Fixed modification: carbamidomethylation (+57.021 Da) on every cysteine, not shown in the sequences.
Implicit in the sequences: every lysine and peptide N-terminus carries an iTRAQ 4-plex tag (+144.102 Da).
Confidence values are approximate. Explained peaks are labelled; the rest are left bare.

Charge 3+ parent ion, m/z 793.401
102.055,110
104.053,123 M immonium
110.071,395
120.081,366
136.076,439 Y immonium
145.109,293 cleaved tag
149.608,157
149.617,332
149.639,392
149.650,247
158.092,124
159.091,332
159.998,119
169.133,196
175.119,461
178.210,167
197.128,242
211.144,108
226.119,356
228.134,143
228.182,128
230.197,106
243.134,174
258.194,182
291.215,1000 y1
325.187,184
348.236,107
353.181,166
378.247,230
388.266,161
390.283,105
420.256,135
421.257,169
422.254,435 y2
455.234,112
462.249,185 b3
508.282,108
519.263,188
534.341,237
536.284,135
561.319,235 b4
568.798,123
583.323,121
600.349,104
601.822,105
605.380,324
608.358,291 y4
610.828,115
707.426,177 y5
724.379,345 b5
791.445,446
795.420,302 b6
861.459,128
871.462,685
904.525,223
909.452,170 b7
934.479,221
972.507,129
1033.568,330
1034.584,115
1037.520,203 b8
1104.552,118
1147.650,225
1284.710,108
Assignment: GLM[Oxidation]VYANQVASDMMVSVMK, firm
Elemental formula: C96[13C]6H172N24[15N]2O30S4 | Monoisotopic mass: 2377.1758 Da | Intensity explained: 29% | Cleavages seen: 10 of 18 | Observed mass: 2377.181 Da | Order taken from the database: G1-M3, V9-M14, S16-V17

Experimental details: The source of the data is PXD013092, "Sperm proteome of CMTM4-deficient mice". In terms of species, the sample is from Mus musculus. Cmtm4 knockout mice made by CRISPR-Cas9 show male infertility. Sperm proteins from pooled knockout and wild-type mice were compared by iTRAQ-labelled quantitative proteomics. The peptides result from digestion with trypsin. Instrument of acquisition: Q Exactive.